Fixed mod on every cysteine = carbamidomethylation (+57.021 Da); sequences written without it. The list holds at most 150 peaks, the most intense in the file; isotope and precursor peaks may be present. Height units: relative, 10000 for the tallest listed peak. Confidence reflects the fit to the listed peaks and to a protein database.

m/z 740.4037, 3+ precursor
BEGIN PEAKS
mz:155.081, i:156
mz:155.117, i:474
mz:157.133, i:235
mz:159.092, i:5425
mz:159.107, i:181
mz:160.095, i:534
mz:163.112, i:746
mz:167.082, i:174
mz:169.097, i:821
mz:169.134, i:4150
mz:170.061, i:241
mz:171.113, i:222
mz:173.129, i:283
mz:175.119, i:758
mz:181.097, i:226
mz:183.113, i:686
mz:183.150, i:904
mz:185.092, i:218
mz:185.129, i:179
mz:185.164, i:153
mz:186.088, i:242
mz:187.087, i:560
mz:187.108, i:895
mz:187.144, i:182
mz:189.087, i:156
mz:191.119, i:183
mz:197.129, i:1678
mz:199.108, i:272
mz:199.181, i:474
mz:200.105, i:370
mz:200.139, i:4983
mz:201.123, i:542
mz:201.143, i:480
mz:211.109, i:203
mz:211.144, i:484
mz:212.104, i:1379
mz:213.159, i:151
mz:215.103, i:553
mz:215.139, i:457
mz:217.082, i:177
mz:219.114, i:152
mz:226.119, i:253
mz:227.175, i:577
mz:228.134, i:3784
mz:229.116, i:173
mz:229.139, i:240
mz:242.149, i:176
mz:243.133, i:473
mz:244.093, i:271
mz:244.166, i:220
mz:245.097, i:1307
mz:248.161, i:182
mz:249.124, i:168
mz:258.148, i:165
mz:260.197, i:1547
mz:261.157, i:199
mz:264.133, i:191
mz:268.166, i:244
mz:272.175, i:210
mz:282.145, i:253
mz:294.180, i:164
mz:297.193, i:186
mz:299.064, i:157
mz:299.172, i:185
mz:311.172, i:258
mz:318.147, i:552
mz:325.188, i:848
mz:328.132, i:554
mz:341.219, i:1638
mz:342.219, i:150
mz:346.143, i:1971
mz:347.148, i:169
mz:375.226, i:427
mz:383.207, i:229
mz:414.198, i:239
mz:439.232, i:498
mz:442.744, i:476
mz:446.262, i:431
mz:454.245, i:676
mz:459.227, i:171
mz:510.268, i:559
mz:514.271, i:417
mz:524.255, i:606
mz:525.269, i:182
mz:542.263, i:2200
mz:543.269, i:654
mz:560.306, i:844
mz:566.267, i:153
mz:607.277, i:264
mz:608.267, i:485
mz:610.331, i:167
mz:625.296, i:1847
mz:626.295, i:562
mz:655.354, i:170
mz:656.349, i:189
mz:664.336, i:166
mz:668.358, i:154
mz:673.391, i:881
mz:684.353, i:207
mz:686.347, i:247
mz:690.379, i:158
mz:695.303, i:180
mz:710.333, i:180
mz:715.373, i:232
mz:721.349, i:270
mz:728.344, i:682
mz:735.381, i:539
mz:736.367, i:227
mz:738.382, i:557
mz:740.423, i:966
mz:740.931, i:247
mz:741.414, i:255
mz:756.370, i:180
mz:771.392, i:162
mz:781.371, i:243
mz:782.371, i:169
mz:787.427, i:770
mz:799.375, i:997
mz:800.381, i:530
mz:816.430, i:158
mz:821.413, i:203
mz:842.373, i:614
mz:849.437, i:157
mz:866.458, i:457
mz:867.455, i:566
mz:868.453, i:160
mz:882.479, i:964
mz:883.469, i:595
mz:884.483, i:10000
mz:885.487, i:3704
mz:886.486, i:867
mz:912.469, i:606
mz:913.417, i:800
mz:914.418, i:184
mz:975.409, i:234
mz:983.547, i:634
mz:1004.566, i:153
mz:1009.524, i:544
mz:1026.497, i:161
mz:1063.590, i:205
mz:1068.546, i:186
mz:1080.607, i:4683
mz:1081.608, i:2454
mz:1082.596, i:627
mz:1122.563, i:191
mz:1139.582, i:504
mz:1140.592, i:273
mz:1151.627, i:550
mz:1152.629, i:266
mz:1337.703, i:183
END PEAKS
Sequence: NILPM[Oxidation]TPVWAPVPNLNADLK
Est. probability: 99%
Modifications: oxidation on M5 | Calculated mass: 2218.1820 Da | Share of listed intensity explained: 75% | From protein: Protein transport protein Sec24B (SEC24B, O95487) | Position in protein: 532-551 | Observed mass: 2218.189 Da | Residues the ladder does not order: N1-I2, P4-T6, P7-V8, L19-K20
Peak labels: 260.197 [y2], 375.226 [y3], 446.262 [y4], 560.306 [y5], 673.391 [y6], 787.427 [y7], 884.483 [y8], 442.744 [y8^2+], 983.547 [y9], 1080.607 [y10], 1151.627 [y11], 1337.703 [y12], 228.134 [b2], 341.219 [b3], 686.347 [b6], 882.479 [b8], 1068.546 [b9], 1139.582 [b10], 656.349 [y6-NH3], 866.458 [y8-H2O], 867.455 [y8-NH3], 1063.590 [y10-NH3], 211.109 [b2-NH3], 1122.563 [b10-NH3], 200.139 [a2], 169.097 [internal AP], 169.134 [internal PV-CO], 171.113 [internal TP-CO], 181.097 [internal TP-H2O], 183.150 [internal LP-CO], 186.088 [internal NA], 197.129 [internal PV], 199.108 [internal TP], 199.181 [internal IL-CO], 201.123 [internal DL-CO], 211.144 [internal LP], 212.104 [internal PN], 227.175 [internal IL], 229.116 [internal DL], 245.097 [internal PM[Oxidation]], 268.166 [internal APV], 294.180 [internal PVP], 299.172 [internal LNA], 311.172 [internal VPN], 325.188 [internal PNL], 328.132 [internal PM[Oxidation]T-H2O], 346.143 [internal PM[Oxidation]T], 383.207 [internal PVW], 414.198 [internal LNAD], 439.232 [internal PNLN], 454.245 [internal PVWA], 459.227 [internal LPM[Oxidation]T], 510.268 [internal PNLNA], 542.263 [internal PM[Oxidation]TPV], 625.296 [internal PNLNAD], 728.344 [internal PM[Oxidation]TPVW], 159.092 [immonium W], 160.095 [immonium W isotope], 201.143 [a2 isotope], 229.139 [b2 isotope], 342.219 [b3 isotope], 347.148 [internal PM[Oxidation]T isotope], 543.269 [internal PM[Oxidation]TPV isotope], 626.295 [internal PNLNAD isotope], 868.453 [y8-NH3 isotope], 885.487 [y8 isotope], 886.486 [y8 2nd isotope], 1081.608 [y10 isotope], 1140.592 [b10 isotope], 1152.629 [y11 isotope]

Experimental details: The material is from Homo sapiens. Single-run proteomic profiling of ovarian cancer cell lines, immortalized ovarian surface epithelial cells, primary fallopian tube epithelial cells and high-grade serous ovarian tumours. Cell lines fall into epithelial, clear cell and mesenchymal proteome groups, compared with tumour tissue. Sample conditions: material: cell line; strain: OVCAR3. Peptides were generated by digestion with trypsin. Precursor fragmentation: HCD.